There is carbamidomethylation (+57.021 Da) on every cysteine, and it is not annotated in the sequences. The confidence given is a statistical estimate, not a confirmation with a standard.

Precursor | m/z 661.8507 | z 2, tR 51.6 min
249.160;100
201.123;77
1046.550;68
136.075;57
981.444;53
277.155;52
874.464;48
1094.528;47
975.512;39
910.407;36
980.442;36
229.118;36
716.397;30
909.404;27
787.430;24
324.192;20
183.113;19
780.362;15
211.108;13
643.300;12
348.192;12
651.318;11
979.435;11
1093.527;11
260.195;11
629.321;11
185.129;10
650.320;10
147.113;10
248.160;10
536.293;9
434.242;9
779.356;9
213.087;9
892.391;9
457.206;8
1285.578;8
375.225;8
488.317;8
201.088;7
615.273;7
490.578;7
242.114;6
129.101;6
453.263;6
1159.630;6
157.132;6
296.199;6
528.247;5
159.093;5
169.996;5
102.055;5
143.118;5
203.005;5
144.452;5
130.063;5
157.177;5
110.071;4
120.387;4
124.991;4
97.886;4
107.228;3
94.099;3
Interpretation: YLATSAGGNLDLK [almost certain]
Chemical formula: C58H95N15O20 | Calculated monoisotopic mass: 1321.6878 Da | Precursor error: -0.7 ppm | Intensity explained: 43% | Backbone bonds with an ion: 9 of 12 | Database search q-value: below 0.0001 | From protein: Myosin-D (Q9XYF6) | Neutral mass: 1321.687 Da | Residues whose order the peaks leave open: G7-L10
Fragment ions:
129.10 → y1-H2O
136.08 → Y immonium
147.11 → y1
185.13 → int(LA)
249.16 → a2
260.20 → y2
277.16 → b2
348.19 → b3
375.23 → y3
716.40 → y7
787.43 → y8
874.46 → y9
975.51 → y10
1046.55 → y11
1159.63 → y12
Apparently also in the isolation window: EVLAEEDTWTK, 2+, precursor 660.82. Ions: b2 229.12, y2 248.16, y3 434.24, y5 650.32, y6 779.36, y8 979.44

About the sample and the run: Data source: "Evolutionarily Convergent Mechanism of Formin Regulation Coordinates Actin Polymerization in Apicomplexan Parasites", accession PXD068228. The sample originates from Toxoplasma gondii ME49. Recorded for this sample: strain: ME49; extract: in-gel tryptic digest. The peptides come from proteins digested with trypsin. Measured on Orbitrap Eclipse.